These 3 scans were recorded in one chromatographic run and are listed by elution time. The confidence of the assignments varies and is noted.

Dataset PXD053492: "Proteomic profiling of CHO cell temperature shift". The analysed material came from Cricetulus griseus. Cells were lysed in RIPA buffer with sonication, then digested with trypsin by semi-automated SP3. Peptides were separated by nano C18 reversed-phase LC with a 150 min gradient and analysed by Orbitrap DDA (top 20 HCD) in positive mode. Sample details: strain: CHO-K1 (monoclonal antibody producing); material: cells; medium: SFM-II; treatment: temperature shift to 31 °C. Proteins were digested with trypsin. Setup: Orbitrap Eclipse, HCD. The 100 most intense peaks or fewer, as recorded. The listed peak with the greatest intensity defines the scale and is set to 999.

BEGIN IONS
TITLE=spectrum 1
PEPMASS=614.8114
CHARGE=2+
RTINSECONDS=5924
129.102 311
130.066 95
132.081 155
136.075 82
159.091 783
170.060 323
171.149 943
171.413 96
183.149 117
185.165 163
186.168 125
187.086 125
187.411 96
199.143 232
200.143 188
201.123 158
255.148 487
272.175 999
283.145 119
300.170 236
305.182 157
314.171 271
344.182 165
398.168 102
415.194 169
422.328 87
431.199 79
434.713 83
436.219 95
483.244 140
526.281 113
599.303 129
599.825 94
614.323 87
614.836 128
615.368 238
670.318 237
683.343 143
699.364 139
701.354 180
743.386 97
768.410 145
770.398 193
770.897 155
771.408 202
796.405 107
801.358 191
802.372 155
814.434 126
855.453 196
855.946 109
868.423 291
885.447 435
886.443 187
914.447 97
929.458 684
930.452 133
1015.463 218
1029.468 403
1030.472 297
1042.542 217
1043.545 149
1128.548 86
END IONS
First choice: WLDLKDNPLD
ID confidence: 99%
Cleavages seen: 6 of 9
Peak annotations:
159.091,immonium W
272.175,a2
300.170,b2
344.182,y3
415.194,b3
434.713,b7-NH3(2+)
483.244,b8-NH3(2+)
683.343,y6-H2O
701.354,y6
771.408,b6
814.434,y7
868.423,b7-NH3
885.447,b7
886.443,b7 iso1
929.458,y8
1042.542,y9
1043.545,y9 iso1

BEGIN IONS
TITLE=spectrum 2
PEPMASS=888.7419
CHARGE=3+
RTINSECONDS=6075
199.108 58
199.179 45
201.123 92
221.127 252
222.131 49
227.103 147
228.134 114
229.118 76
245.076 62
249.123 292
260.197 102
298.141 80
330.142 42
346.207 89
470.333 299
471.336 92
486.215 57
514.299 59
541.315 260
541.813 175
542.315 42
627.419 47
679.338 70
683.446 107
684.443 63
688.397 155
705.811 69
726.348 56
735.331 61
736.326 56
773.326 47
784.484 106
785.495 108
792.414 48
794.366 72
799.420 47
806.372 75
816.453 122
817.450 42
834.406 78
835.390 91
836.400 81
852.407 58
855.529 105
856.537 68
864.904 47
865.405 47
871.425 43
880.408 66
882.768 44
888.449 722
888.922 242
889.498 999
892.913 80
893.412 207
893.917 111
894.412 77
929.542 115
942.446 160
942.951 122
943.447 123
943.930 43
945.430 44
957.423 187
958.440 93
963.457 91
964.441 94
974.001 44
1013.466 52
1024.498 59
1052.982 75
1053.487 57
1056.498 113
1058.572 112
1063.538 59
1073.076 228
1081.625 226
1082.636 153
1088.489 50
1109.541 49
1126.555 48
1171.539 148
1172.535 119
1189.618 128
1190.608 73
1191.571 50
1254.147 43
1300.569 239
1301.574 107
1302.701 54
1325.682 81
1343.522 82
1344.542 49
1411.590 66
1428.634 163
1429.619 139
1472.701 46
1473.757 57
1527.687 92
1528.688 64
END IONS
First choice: LDQEESAEDN[+0.9840]ETIMELQTQLAQK
ID confidence: 60%
Lower-ranked matches: LDQEESAEDNETIMELQTQLAQK selected as M+1 - 30%
The extra dalton could be deamidation or an isotope peak.
Peak annotations, taking the likeliest candidate:
201.123,a2
229.118,b2
346.207,y3
486.215,b4
688.397,y6
773.326,b7
799.420,y7-NH3
816.453,y7
817.450,y7 iso1
929.542,y8
1058.572,y9
1189.618,y10
1302.701,y11

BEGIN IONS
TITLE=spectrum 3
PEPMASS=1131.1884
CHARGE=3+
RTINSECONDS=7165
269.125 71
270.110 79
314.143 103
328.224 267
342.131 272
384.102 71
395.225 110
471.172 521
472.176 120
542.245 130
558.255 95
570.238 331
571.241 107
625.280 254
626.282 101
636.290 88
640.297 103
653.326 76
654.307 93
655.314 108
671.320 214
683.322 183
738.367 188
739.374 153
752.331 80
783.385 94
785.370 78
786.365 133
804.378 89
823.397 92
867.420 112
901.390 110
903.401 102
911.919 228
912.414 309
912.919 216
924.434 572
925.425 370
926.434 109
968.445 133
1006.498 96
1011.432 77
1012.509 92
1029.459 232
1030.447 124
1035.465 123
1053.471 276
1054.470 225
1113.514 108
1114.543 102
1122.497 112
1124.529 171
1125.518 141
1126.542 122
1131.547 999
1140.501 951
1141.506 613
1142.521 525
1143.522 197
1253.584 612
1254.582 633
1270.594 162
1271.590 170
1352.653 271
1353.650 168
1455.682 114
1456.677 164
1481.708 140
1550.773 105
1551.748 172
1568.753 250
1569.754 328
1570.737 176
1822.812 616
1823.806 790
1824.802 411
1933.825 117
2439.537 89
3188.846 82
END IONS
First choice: GAATQELDDQIQAN[+0.9840]LPDEEVLSEGEIDDTFK
ID confidence: 70%
Lower-ranked matches: GAATQELDDQIQANLPDEEVLSEGEIDDTFK selected as M+1 - 20%
The extra dalton could be deamidation or an isotope peak.
Peak annotations, taking the likeliest candidate:
342.131,int. PDE
395.225,y3
471.172,int. PDEE
472.176,int. PDEE iso1
558.255,b6
570.238,int. PDEEV
571.241,int. PDEEV iso1
625.280,y5
626.282,y5 iso1
653.326,b7-H2O
654.307,b7-NH3
683.322,int. PDEEVL
738.367,y6
739.374,y6 iso1
786.365,b8
867.420,y7
901.390,b9
903.401,y16-NH3(2+)
911.919,y16(2+)
912.414,y16(2+) iso1
912.919,y16(2+) iso2
924.434,y8
968.445,y17(2+)
1011.432,b10-H2O
1029.459,b10
1035.465,y9-H2O
1053.471,y9
1054.470,y9 iso1
1122.497,y10-H2O
1124.529,b11-H2O
1125.518,y20(2+)
1140.501,y10
1141.506,y10 iso1
1253.584,y11
1254.582,y11 iso1
1270.594,b12
1271.590,b12 iso1
1352.653,y12
1353.650,y12 iso1
1456.677,b14
1481.708,y13
1551.748,b15-H2O
1569.754,b15
1822.812,y16
1823.806,y16 iso1
1824.802,y16 iso2